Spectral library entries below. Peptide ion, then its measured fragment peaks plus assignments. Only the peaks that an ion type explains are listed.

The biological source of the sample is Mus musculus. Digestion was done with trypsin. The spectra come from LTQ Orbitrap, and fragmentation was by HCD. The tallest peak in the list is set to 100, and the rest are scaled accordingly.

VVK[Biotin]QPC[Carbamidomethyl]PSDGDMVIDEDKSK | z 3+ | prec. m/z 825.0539
129.102 34 y1-H2O
133.043 14 imm. C(cam)
157.097 15 internal-PS-CO
167.081 10 internal-PS-H2O
171.149 31 a2
185.092 13 internal-PS
199.144 11 b2
226.118 12 internal-QP
230.096 36 internal-PC[Carbamidomethyl]-CO
234.145 20 y2
244.129 15 internal-DK
258.091 38 internal-PC[Carbamidomethyl]
282.108 14 internal-PSD-H2O
300.119 20 internal-PSD
304.096 9 internal-GDM
341.192 10 b4^2
362.239 29 y3
454.249 13 internal-VK[Biotin]
472.167 65 internal-PSDGD
477.267 21 y4
483.239 88 internal-K[Biotin]Q
535.306 11 b3-H2O
553.316 100 b3
557.200 10 internal-PC[Carbamidomethyl]PSD
582.307 22 internal-VK[Biotin]Q
588.300 10 y5-H2O
603.207 13 internal-PSDGDM
606.309 36 y5
681.375 98 b4
721.336 59 y6
740.321 12 internal-K[Biotin]QPC[Carbamidomethyl]
768.349 14 y14^2
834.420 80 y7
933.489 36 y8
938.459 27 b6
1064.529 25 y9
1236.579 28 y11
1351.605 16 y12
1438.635 11 y13
1517.676 10 y14-H2O
1535.687 43 y14
How sure: highly likely

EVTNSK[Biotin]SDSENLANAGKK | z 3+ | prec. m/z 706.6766
129.102 25 y1-H2O
147.113 10 y1
186.087 6 internal-AN
186.124 14 internal-GK
199.071 7 internal-SE-H2O
201.123 100 a2
203.066 6 internal-SD
211.108 12 b2-H2O
216.098 14 internal-TN
217.082 7 internal-SE
229.118 18 b2
275.208 8 y2
303.130 5 internal-TNS
312.155 18 b3-H2O
332.229 20 y3
403.266 22 y4
424.201 24 internal-SK[Biotin]-H2O
442.211 13 internal-SK[Biotin]
500.281 9 y5-NH3
513.232 6 b5-H2O
516.279 6 y10^2
517.309 34 y5
556.255 6 internal-NSK[Biotin]
571.321 5 y6-NH3
588.346 75 y6
617.308 7 y12^2
644.270 6 internal-SK[Biotin]SD
701.430 32 y7
785.884 7 y13-NH3^2
794.392 13 y13^2
798.444 7 y8-NH3
815.473 37 y8
829.396 6 y14-NH3^2
837.909 17 y14^2
886.419 9 y15-NH3^2
894.930 9 y15^2
936.444 5 y16-H2O^2
936.941 8 y16-NH3^2
944.514 11 y9
1014.522 5 y10-NH3
1031.547 18 y10
1129.554 5 y11-NH3
1146.573 15 y11
1215.593 5 y12-H2O
1216.586 10 y12-NH3
1233.606 38 y12
How sure: highly likely